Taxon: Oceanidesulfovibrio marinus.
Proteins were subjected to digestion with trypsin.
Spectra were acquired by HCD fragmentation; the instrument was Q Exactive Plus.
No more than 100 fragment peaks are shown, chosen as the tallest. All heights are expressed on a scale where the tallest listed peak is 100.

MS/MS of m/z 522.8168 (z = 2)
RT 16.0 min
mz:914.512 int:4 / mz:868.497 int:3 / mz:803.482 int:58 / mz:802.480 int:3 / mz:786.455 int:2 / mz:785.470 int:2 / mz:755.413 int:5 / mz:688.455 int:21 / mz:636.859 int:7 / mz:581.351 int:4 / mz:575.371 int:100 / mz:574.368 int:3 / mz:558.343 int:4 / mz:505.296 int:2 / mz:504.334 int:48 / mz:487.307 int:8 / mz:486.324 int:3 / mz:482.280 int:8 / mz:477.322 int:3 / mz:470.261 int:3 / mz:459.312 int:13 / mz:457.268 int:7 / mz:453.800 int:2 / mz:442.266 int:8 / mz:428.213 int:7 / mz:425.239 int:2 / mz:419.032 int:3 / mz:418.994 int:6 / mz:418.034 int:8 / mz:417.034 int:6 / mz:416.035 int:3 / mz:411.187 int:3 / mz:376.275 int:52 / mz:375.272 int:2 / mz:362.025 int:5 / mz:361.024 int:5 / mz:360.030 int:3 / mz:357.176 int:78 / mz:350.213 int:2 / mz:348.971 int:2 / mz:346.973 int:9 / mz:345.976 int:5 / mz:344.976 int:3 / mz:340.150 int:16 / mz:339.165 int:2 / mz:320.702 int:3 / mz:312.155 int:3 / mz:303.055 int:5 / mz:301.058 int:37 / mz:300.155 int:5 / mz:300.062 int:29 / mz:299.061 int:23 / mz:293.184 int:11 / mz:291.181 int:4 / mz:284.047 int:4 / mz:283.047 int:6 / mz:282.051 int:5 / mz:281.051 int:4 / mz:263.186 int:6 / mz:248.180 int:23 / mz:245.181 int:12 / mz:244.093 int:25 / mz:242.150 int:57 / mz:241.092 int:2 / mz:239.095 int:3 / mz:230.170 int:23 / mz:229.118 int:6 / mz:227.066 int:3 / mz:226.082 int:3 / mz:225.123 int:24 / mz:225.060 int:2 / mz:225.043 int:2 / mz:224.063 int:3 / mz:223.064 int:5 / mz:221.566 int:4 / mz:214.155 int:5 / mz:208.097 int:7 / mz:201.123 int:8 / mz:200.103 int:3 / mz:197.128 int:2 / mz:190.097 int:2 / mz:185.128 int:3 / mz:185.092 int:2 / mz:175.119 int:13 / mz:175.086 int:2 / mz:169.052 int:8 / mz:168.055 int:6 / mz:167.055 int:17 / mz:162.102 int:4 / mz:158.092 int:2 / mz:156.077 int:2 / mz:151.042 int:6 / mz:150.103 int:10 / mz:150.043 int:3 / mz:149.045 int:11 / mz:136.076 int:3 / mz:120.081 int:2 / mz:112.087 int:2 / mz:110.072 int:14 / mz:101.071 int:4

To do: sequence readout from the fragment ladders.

Neutral mass 1043.619 Da (precursor m/z 522.8168, 2+).

y series read C-terminus first; origin at water plus a proton (19.018):
y1 376.275: +357.257 = K(+229.16)
y2 504.334: +128.059 = Q
y3 575.371: +71.037 = A
y4 688.455: +113.084 = L/I
y5 803.482: +115.027 = D
The gap from the last y ion to the whole peptide (MH+) is 241.14, which corresponds to possibly L/I + Q

b ladder (N-terminus first), start = proton (1.007):
b2 242.150: +241.143 = possibly L/I + Q
b3 357.176: +115.026 = D
b4 470.261: +113.085 = L/I
From the final b ion to the full peptide (MH+, water subtracted): 556.35 = a gap of unknown composition

What the steps support is <gap 241.143>DLAQK[TMT6plex]; they leave the rest open. Each L may be isoleucine.

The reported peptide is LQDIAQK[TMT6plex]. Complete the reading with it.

The gap of 241.143 is LQ, calculated 241.143.
Its calculated mass is 1043.618 Da, and the precursor gives 1043.619.

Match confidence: confident, 98%
Marked peaks: 575.371 = y3, 357.176 = b3, 803.482 = y5, 242.150 = b2, 376.275 = y1, 504.334 = y2, 244.093 = int. QD, 225.123 = b2-NH3, 230.170 = cleaved tag, 688.455 = y4, 340.150 = b3-NH3, 487.307 = y2-NH3, 442.266 = a4, 201.123 = int. DI-CO, 428.213 = int. QDIA, 457.268 = y6-H2O²⁺, 229.118 = int. DI, 300.155 = int. DIA, 214.155 = a2, 101.071 = immonium Q, 914.512 = y6-NH3, 558.343 = y3-NH3, 470.261 = b4, 185.128 = int. IA, 486.324 = y2-H2O, 200.103 = int. AQ, 786.455 = y5-NH3, 339.165 = b3-H2O, 785.470 = y5-H2O